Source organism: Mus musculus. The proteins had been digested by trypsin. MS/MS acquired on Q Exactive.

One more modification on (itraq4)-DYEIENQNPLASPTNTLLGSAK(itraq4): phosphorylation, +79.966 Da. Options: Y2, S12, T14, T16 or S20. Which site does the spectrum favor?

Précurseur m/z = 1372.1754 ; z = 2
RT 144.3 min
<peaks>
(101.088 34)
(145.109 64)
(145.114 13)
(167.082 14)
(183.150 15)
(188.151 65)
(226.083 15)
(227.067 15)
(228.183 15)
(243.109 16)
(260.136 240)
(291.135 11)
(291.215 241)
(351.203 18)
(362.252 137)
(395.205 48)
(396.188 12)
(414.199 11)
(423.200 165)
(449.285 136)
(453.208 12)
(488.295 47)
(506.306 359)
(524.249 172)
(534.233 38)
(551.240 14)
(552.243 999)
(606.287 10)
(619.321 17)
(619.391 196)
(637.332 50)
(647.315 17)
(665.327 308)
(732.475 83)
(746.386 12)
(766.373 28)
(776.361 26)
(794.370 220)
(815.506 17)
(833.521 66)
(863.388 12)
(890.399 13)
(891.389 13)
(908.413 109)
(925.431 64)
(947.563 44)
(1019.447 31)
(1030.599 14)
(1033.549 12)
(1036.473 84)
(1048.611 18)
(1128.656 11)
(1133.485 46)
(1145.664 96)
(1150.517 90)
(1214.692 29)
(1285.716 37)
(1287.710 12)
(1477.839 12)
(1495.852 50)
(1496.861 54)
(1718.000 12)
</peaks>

Judged by y9 at 1048.611 and y10 at 1145.664, the fit is to S12 and not to T14. y7 at 833.521, y8 at 947.563 and y10 at 1145.664: consistent with S12, not with T16. The observation of y3 at 449.285, y4 at 506.306 and y5 at 619.391 is consistent with S12 and inconsistent with S20. Site assignment: S12 ((itraq4)-DYEIENQNPLAS(ph)PTNTLLGSAK(itraq4)).

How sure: 0.99
Matched peaks: tag ion (145.109), internal NQ (243.109), b1 (260.136), y1 (291.215), y2 (362.252), a2 (395.205), internal PTNT (414.199), b2 (423.200), y3 (449.285), y4-18 (488.295), y4 (506.306), a3 (524.249), b3-18 (534.233), b3 (552.243), y5 (619.391), a4 (637.332), b4-18 (647.315), b4 (665.327), y6 (732.475), a5 (766.373), b5-18 (776.361), b5 (794.370), y7-18 (815.506), y7 (833.521), b6-18 (890.399), b6-17 (891.389), b6 (908.413), y8 (947.563), b7-17 (1019.447), y9-18 (1030.599), b7 (1036.473), y9 (1048.611), b8-17 (1133.485), y10 (1145.664), b8 (1150.517), y11-98 (1214.692), y12-98 (1285.716), y14-98 (1495.852), y14-98 13C (1496.861)